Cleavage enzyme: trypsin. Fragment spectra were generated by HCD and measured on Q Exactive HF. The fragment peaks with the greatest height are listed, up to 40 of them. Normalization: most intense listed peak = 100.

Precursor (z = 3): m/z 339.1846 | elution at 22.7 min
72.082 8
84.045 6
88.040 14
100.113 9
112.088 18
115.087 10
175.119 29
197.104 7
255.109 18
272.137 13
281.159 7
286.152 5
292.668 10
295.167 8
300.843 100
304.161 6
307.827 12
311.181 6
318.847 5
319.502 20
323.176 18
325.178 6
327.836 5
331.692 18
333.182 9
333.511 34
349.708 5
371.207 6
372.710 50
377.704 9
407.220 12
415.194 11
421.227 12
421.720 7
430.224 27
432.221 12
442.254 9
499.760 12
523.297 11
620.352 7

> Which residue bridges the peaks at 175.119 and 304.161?
Taking the difference yields 129.042, in agreement with glutamate (E), residue mass 129.043.

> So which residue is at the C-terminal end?
Arginine [R].

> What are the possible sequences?
1. DRVGRQER, probability 0.99

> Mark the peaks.
175.119 y1, 304.161 y2, 432.221 y3, 323.176 y5++, 372.710 y6++, 300.843 y7+++, 272.137 b2, 371.207 b3, 292.668 b5++, 286.152 y2-H2O, 415.194 y3-NH3, 255.109 b2-NH3, 88.040 a1, 333.182 parent-H2O+++, 333.511 parent-NH3+++, 72.082 imm. V, 84.045 imm. E-H2O, 112.088 imm. R-NH3